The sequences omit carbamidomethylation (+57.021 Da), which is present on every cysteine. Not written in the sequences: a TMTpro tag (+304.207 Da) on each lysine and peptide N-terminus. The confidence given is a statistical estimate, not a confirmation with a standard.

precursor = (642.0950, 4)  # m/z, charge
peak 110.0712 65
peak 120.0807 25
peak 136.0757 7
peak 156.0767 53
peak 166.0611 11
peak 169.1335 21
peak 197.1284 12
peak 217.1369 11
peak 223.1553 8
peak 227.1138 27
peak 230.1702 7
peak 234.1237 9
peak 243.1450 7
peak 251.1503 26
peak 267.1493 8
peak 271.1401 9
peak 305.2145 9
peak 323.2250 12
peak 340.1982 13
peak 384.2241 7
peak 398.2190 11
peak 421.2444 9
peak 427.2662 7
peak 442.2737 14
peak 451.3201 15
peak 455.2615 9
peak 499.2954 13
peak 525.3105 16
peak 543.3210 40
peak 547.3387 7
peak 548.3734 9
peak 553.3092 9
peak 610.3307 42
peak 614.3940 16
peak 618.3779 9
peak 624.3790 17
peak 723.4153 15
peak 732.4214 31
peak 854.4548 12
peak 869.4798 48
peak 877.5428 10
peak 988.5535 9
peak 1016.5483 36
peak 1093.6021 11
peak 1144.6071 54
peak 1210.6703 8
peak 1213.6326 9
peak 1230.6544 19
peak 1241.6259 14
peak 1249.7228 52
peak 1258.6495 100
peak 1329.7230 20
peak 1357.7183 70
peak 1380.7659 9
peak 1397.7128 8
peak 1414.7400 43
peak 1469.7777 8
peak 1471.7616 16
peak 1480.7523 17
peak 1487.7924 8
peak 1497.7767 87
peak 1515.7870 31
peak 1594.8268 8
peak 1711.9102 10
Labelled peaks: 156.0767 [y1]; 227.1138 [y2]; 340.1982 [y3]; 553.3092 [y6]; 610.3307 [y7]; 723.4153 [y8]; 854.4548 [y9]; 547.3387 [b2]; 618.3779 [b3]; 732.4214 [b4]; 869.4798 [b5]; 1016.5483 [b6]; 1144.6071 [b7]; 1258.6495 [b8]; 1357.7183 [b9]; 1414.7400 [b10]; 1515.7870 [b11]; 1711.9102 [b13]; 1241.6259 [b8-NH3]; 1397.7128 [b10-NH3]; 1497.7767 [b11-H2O]; 1594.8268 [b12-H2O]; 988.5535 [a6]; 1230.6544 [a8]; 1329.7230 [a9]; 1487.7924 [a11]; 169.1335 [int PV-CO]; 197.1284 [int PV]; 271.1401 [int NVG]; 110.0712 [immonium H]; 120.0807 [immonium F]; 305.2145 [intact tag]
Call: ELANHFQNVGTPVMIGGGVLAH
Confidence: almost certain, 99%
Formula: C108[13C]7H182N30[15N]2O32S; Theoretical neutral mass: 2564.3494 Da; Error: +0.6 ppm; Bond coverage: 17 of 21; From protein: Ufm1-specific protease 2 (Ufsp2, Q5XIB4); Taxon: Rattus norvegicus; Specificity: one end was not made by the enzyme

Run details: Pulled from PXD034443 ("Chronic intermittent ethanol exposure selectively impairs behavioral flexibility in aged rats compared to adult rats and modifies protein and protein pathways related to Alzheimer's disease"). The sample was obtained from Rattus norvegicus. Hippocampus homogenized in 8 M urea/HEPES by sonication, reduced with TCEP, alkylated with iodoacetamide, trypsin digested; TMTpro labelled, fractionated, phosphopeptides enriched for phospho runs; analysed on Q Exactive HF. The sample was digested using trypsin. MS used: Q Exactive HF.